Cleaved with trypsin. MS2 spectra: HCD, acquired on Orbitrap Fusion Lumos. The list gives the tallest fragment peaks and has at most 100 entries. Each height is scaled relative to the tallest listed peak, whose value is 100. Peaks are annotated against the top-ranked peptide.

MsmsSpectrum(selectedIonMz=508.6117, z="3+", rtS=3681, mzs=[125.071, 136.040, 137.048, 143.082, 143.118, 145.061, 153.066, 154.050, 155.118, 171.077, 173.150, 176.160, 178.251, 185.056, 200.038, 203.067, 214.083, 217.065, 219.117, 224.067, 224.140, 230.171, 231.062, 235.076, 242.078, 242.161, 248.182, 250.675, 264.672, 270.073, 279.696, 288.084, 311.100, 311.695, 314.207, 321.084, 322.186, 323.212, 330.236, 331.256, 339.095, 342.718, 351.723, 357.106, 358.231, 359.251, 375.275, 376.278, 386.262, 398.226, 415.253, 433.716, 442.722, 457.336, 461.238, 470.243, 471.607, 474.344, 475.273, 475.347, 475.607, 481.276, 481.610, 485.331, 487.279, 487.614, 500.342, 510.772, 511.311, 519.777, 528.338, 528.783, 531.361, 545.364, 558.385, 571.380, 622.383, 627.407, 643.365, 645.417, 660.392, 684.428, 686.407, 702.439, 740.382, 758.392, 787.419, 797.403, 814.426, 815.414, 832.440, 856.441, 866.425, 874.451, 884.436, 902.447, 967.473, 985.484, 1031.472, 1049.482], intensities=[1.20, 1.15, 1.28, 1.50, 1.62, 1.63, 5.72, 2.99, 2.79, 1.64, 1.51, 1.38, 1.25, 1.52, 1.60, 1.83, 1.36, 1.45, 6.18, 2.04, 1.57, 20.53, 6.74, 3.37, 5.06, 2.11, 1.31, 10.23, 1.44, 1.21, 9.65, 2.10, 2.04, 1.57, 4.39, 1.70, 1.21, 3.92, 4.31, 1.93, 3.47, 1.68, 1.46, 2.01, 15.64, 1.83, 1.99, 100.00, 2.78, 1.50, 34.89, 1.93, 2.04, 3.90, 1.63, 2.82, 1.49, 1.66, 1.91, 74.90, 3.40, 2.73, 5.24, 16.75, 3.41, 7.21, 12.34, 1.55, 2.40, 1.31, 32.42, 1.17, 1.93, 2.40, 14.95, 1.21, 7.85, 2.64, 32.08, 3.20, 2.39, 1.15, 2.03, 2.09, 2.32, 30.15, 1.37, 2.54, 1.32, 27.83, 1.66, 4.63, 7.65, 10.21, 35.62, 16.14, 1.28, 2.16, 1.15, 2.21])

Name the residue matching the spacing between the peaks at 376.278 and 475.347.
gap=99.069; residue=valine (V); residue mass=99.068

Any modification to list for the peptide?
Modified: yes (a TMT 6/10/11-plex tag on the N-terminus, oxidation on M8 and a TMT 6/10/11-plex tag on K10).

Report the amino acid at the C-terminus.
Residue: lysine (K).

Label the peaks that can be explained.
- 376.278: y1
- 475.347: y2
- 884.436: b7-H2O
- 415.253: b2
- 528.338: b3
- 643.365: b4
- 758.392: b5
- 815.414: b6
- 230.171: cleaved tag
- 902.447: b7
- 358.231: b1
- 558.385: y3-CH4SO
- 500.342: a3
- 874.451: a7
- 279.696: y3-CH4SO^2
- 622.383: y3
- 231.062: internal-DD
- 330.236: a1
- 457.336: y2-H2O
- 487.279: p-CH4SO^3
- 235.076: internal-SM(ox)
- 645.417: y4-CH4SO
- 797.403: b6-H2O
- 511.311: b3-NH3
- 740.382: b5-H2O
- 1049.482: b8
- 985.484: b8-CH4SO
- 288.084: internal-DDG
- 702.439: y5-CH4SO
- 203.067: internal-DD-CO
- 359.251: y1-NH3
- 145.061: internal-GS
- 311.695: y3^2
- 398.226: b2-NH3
- 217.065: internal-SM(ox)-H2O
- 787.419: a6
- 1031.472: b8-H2O

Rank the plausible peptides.
(tmt)-QGIDDGSM(ox)VK(tmt) (0.99)

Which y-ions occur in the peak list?
y1, y2 and y3.

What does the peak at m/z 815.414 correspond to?
Assignment for m/z 815.414: b6, i.e. the first 6 residues (QGIDDG), charge 1+.

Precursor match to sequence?
The calculated m/z comes out at 508.6095, for an error of +4.3 ppm.

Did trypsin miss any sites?
No, none.